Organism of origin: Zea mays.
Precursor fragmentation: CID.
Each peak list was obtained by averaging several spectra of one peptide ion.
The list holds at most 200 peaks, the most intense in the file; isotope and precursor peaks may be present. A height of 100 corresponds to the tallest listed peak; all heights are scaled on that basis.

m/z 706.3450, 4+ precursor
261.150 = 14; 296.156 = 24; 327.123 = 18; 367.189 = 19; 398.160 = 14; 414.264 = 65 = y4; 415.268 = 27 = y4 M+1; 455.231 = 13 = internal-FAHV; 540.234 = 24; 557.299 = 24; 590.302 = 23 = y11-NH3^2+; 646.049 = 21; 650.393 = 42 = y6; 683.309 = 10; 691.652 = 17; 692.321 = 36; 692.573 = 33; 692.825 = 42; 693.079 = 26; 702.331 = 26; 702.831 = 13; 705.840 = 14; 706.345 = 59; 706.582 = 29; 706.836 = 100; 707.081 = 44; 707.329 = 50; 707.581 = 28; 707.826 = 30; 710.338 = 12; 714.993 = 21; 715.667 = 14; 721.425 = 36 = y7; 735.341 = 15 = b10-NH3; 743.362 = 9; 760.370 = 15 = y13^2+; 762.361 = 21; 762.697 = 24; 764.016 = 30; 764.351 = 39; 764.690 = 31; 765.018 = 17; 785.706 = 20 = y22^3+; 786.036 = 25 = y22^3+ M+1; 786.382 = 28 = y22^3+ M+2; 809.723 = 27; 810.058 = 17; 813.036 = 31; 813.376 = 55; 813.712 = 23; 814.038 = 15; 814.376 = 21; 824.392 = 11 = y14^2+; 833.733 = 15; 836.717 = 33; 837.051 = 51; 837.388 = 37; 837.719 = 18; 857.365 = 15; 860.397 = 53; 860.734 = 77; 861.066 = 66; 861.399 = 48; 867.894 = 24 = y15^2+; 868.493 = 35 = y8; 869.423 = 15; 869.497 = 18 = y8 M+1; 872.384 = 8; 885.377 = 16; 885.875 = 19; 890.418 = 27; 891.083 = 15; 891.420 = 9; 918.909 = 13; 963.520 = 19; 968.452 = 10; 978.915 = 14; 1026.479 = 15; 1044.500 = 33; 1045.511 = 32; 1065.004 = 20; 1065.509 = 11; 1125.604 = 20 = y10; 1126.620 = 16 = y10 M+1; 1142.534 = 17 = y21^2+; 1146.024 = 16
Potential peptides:
1. GPNGAAAGVGAQHSQC[Carbamidomethyl]YAAWFAHVPGLK (0.90)
Modified residues: carbamidomethylation on C16
Bonds covered: 10 of 27
Order not fixed by the main ion series: G1-A6, G8-H13, C16-A18, A19-W20, H23-V24, P25-K28